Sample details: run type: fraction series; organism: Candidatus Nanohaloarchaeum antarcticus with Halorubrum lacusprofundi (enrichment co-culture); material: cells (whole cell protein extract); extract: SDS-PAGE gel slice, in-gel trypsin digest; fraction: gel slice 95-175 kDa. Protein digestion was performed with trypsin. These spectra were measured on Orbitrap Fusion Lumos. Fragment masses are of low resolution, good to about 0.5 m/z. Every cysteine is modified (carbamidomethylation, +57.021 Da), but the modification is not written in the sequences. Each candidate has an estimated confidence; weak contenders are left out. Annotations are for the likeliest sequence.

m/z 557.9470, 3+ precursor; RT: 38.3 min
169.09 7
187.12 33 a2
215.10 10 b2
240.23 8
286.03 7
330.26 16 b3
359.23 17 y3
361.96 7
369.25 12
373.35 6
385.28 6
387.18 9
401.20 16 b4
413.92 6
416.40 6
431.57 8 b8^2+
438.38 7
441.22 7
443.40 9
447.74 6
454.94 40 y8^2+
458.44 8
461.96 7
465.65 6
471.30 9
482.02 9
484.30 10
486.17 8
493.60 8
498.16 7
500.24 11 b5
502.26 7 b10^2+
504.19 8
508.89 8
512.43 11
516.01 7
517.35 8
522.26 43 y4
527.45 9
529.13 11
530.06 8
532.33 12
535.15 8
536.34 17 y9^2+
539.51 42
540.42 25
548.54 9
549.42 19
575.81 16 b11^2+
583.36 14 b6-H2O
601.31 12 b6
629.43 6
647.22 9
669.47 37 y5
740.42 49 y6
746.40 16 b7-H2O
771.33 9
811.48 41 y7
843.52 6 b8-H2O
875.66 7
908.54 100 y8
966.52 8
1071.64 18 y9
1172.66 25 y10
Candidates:
* DVDAVTYPAAFYLAR	fairly confident, 90%
Mods: none
Precursor mass error: -6.7 ppm
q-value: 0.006
Observed mass: 1670.819 Da
Order not shown by the fragments: D1-V2, L13-R15